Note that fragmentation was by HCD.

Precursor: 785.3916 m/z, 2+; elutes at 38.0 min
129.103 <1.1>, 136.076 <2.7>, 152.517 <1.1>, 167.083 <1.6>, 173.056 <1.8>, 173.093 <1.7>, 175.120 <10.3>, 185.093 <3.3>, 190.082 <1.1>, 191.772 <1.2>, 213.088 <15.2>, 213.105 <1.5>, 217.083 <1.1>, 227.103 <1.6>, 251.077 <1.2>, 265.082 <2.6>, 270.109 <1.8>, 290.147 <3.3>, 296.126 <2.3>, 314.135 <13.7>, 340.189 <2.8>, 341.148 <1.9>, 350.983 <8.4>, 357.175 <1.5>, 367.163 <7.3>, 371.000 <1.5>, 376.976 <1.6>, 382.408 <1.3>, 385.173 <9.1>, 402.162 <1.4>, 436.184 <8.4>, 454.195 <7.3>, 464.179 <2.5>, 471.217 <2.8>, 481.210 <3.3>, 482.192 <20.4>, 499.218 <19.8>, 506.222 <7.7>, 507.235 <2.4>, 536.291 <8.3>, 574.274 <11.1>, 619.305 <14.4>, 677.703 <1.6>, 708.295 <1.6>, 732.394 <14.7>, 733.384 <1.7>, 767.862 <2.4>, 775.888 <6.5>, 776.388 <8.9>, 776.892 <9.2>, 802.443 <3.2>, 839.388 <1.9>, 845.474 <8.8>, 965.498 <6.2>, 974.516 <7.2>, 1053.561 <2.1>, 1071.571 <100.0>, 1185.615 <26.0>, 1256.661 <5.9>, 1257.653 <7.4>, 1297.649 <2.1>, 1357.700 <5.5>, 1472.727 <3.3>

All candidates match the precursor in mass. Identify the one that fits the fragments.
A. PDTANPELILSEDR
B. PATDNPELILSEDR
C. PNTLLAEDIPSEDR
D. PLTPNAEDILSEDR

Choice A, PDTANPELILSEDR. b and y ion matches: 17 for A, 13 for B, 5 for C and 6 for D.

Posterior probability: 0.99
Matched peaks:
173.09: internal TA
175.12: y1
185.09: a2
213.09: b2
217.08: internal DT
227.10: internal PE
290.15: y2
296.13: b3-H2O
314.14: b3
340.19: internal PEL
341.15: internal NPE
357.18: a4
367.16: b4-H2O
385.17: b4
402.16: y3-NH3
481.21: b5-H2O
482.19: b5-NH3
499.22: b5
506.22: y4
536.29: y9++
619.31: y5
732.39: y6
776.39: precursor-H2O++
776.89: precursor-H2O++ M+1
845.47: y7
974.52: y8
1053.56: y9-H2O
1071.57: y9
1185.62: y10
1256.66: y11
1357.70: y12
1472.73: y13